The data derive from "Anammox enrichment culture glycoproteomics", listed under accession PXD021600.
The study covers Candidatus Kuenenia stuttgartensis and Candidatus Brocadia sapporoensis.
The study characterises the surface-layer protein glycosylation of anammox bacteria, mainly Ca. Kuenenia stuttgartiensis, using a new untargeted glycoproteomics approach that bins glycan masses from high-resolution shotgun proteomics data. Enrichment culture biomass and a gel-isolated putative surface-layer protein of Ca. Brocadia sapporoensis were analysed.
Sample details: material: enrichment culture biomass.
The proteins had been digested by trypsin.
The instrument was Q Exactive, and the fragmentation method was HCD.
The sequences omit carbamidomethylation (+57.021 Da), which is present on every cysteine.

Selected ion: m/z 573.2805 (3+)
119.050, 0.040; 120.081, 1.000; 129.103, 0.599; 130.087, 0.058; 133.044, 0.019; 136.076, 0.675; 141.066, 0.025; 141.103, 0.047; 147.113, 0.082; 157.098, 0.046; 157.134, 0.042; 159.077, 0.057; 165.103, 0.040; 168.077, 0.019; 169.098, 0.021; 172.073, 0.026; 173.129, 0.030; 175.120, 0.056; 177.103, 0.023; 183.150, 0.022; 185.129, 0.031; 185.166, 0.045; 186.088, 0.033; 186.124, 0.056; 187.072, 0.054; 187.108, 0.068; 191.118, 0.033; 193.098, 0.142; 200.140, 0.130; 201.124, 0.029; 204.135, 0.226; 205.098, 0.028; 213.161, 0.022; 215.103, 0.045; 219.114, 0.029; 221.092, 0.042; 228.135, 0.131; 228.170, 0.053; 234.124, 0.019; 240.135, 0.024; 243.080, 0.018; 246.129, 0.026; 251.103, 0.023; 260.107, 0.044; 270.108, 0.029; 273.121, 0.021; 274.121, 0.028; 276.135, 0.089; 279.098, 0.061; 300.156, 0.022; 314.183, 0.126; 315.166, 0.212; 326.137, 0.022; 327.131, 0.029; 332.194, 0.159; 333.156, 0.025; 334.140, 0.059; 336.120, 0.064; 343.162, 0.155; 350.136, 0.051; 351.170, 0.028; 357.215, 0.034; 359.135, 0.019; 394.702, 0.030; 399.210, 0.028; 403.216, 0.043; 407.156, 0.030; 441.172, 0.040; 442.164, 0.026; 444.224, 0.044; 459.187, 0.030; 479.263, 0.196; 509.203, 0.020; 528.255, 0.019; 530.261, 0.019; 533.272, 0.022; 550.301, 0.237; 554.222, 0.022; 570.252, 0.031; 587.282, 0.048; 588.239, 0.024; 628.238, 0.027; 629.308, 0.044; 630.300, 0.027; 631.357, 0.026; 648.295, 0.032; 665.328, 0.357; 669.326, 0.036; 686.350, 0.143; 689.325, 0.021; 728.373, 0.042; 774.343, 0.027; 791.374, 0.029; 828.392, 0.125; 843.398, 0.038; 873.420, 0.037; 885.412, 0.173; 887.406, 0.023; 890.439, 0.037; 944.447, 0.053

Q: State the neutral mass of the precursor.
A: 1716.820 Da, obtained as 3 × (m/z − 1.00728).

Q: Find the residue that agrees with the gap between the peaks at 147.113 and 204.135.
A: Subtraction gives 57.022, which matches the residue mass of glycine (G) (57.021).

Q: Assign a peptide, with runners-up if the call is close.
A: VKEGTGNFGYDAFQGK - almost certain

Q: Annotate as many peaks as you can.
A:
147.113 y1+
204.135 y2+
332.194 y3+
479.263 y4+
240.135 y4++
550.301 y5+
665.328 y6+
828.392 y7+
885.412 y8+
228.170 b2+
357.215 b3+
686.350 b7+
890.439 b9+
129.103 y1-H2O+
130.087 y1-NH3+
186.124 y2-H2O+
187.108 y2-NH3+
314.183 y3-H2O+
315.166 y3-NH3+
533.272 y5-NH3+
648.295 y6-NH3+
669.326 b7-NH3+
873.420 b9-NH3+
141.066 int(GT-H2O)
159.077 int(GT)
172.073 int(GN)
177.103 int(FG-CO)
186.088 int(QG)
187.072 int(EG)
191.118 int(AF-CO)
193.098 int(GY-CO)
205.098 int(FG)
219.114 int(AF)
221.092 int(GY)
251.103 int(YD-CO)
273.121 int(TGN)
276.135 int(FQ)
279.098 int(YD)
333.156 int(FQG)
334.140 int(DAF)
336.120 int(GYD)
350.136 int(YDA)
407.156 int(GYDA)
120.081 immonium F
136.076 immonium Y

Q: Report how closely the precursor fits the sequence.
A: Calc. m/z 573.2775, error +5.2 ppm.

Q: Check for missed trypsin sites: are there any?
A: The missed-cleavage count is 1, with no cut after K2.

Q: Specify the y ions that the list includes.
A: y1, y2, y3, y4, y5, y6, y7 and y8.

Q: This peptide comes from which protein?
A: Chaperonin GroEL (groEL, Q1PZK4, Kuenenia stuttgartiensis), residues 468 to 483.